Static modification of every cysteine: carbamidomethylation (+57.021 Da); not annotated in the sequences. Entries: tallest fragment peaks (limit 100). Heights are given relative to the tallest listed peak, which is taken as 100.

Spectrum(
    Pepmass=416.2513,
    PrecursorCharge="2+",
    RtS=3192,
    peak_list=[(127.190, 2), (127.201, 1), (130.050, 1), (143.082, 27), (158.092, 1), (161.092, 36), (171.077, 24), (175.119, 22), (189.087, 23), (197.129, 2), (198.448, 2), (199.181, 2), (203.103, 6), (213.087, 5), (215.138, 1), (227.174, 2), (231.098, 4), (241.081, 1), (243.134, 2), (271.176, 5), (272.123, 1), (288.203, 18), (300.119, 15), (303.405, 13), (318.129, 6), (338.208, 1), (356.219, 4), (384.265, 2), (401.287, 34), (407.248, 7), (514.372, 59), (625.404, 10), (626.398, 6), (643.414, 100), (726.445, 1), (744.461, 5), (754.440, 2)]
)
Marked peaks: -
Top candidate: no peptide assigned

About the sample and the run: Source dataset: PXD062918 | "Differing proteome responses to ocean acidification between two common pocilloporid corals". This one is from Stylophora pistillata. Protease used: trypsin. Fragmentation: HCD.